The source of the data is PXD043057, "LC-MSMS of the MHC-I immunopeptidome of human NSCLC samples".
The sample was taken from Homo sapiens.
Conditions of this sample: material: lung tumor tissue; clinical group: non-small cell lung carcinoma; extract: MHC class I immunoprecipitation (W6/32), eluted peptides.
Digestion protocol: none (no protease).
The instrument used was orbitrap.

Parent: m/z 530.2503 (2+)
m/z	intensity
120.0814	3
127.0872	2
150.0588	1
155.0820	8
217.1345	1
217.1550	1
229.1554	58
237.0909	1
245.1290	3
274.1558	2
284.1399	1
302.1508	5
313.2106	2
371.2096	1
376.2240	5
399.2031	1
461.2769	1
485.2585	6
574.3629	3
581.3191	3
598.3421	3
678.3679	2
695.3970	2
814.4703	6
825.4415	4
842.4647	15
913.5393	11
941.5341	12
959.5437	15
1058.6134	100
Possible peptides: {"FRFDGVTSM": "good, 90%"}
Formula: C47H70N12O14S | Error: +0.5 ppm | Share of listed intensity explained: 2% | Cleavages seen: 2 of 8 | Protein match: 1,4-alpha-glucan-branching enzyme (GBE1, Q04446) | Residues: 354-362 | Species: Homo sapiens | Order taken from the database: F1-T7
Fragment matches: [(120.0814, "immonium F"), (150.0588, "y(1)"), (237.0909, "y(2)")]
Probably co-isolated: RRGDLPFVV [z=2] - y(2) 217.1550, b(2) 313.2106, y(4) 461.2769, b(4) 485.2585, y(5) 574.3629, b(5) 598.3421, b(6) 695.3970, b(7) 842.4647, b(8) 941.5341